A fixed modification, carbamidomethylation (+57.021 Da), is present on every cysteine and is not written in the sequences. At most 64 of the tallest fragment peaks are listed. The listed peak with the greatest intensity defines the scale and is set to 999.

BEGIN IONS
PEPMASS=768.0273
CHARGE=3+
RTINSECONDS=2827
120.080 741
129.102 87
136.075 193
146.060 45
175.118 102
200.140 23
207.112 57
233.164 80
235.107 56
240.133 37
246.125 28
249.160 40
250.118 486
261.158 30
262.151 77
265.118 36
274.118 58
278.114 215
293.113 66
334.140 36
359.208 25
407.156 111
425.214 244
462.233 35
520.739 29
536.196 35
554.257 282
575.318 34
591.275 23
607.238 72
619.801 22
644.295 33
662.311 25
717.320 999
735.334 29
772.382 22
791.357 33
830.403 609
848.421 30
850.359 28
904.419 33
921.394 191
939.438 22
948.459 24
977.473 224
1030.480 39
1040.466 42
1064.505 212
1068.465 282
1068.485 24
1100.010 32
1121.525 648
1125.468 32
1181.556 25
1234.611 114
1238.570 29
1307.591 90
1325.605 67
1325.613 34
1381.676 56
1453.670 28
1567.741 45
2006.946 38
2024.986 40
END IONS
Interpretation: NYQ[+0.9840]EAKDAFLGSFLYEYSR - 0.90 or N[+0.9840]YQEAKDAFLGSFLYEYSR - 0.05
Localization is not certain.
PTMs: deamidation on Q3
Molecular formula: C106H148N24O34
Calculated mass: 2301.0590 Da
Matched intensity: 90%
Cleavages seen: 17 of 18
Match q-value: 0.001
Residues whose order the peaks leave open: N1-Y2
Peak labels (best match): 120.080 is immonium F; 136.075 is immonium Y; 175.118 is y1; 200.140 is int. AK; 207.112 is int. SF-CO; 233.164 is int. FL-CO; 235.107 is int. SF; 250.118 is a2; 261.158 is int. FL; 262.151 is y2; 265.118 is int. YQ[+0.9840]-CO; 278.114 is b2; 293.113 is int. YQ[+0.9840]; 334.140 is int. DAF; 407.156 is b3; 425.214 is y3; 462.233 is int. KDAF; 536.196 is b4; 554.257 is y4; 591.275 is b10²⁺; 607.238 is b5; 717.320 is y5; 735.334 is b6; 830.403 is y6; 848.421 is y14²⁺; 850.359 is b7; 921.394 is b8; 939.438 is b16²⁺; 948.459 is y16²⁺; 977.473 is y7; 1040.466 is a9; 1064.505 is y8; 1068.465 is b9; 1121.525 is y9; 1181.556 is b10; 1234.611 is y10; 1238.570 is b11; 1307.591 is b12-H2O; 1325.605 is b12; 1381.676 is y11; 1567.741 is y13; 2006.946 is y17-H2O

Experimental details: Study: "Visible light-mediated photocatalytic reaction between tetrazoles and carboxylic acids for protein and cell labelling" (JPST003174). Sample details: material: bovine serum albumin protein. The digest was prepared with trypsin. Ions fragmented via HCD.